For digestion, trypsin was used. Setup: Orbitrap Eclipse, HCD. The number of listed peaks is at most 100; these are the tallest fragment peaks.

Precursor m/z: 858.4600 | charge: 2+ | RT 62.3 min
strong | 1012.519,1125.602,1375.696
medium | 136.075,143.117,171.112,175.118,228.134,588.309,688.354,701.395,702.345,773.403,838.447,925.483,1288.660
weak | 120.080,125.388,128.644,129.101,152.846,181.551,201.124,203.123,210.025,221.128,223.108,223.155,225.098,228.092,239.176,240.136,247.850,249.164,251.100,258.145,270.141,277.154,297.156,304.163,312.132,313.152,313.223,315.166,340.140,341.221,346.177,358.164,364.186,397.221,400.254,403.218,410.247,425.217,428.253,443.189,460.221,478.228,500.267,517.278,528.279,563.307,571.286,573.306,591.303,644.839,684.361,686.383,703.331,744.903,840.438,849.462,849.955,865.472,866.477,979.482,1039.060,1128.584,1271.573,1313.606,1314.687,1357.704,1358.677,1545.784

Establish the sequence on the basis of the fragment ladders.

With m/z 858.4600 and charge 2+, the precursor has a neutral mass of 1714.905 Da.

y ions in order from the C-terminus, measured from water plus a proton (19.018):
y1 175.118: +156.100 = R
y2 304.163: +129.045 = E
y4 517.278: +213.115 = a gap consistent with G + R, or N + V
y5 588.309: +71.031 = A
y6 701.395: +113.086 = L/I
y7 838.447: +137.052 = H
y8 925.483: +87.036 = S
y9 1012.519: +87.036 = S
y10 1125.602: +113.083 = L/I
y11 1288.660: +163.058 = Y
y12 1375.696: +87.036 = S
y14 1545.784: +170.088 = a gap consistent with A + V, or G + L/I
Between the last y ion and the whole peptide (MH+): 170.13 = an unassigned stretch

The b series goes from the N-terminus, and its starting value is a proton (1.007):
b2 171.112: +170.105 = a gap consistent with A + V, or G + L/I
b3 228.134: +57.022 = G
b4 341.221: +113.087 = L/I
b5 428.253: +87.032 = S
b6 591.303: +163.050 = Y
b? 1128.584: +537.281 = an unassigned stretch

Putting the steps together: <gap 170.105>GLSYLSSHLA<gap 213.115>ER. This is not a full sequence. L is written for L/I.

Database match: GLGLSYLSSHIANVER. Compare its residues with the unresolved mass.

- GL: calculated 170.106, observed 170.105
- NV: calculated 213.111, observed 213.115
Peptide mass: 1714.900 Da (calculated).

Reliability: 0.99
What each peak is: y1 (175.118); y2 (304.163); y4 (517.278); y5 (588.309); y6 (701.395); y7 (838.447); y8 (925.483); y9 (1012.519); y10 (1125.602); y10^2 (563.307); y11 (1288.660); y11^2 (644.839); y12 (1375.696); y12^2 (688.354); y13^2 (744.903); y14 (1545.784); y14^2 (773.403); b2 (171.112); b3 (228.134); b4 (341.221); b5 (428.253); b6 (591.303); b11 (1128.584); y5-NH3 (571.286); y6-NH3 (684.361); y12-H2O (1357.704); y12-NH3 (1358.677); b5-H2O (410.247); b6-H2O (573.306); b7-H2O (686.383); a2 (143.117); a4 (313.223); a5 (400.254); parent-H2O^2 (849.462); parent-NH3^2 (849.955); internal LS (201.124); internal SY-CO (223.108); internal SH (225.098); internal GLS-H2O (240.136); internal SY (251.100); internal GLS (258.145); internal YL (277.154); internal SSH (312.132); internal LSY-H2O (346.177); internal LSY (364.186); internal LSSH (425.217); imm. Y (136.075)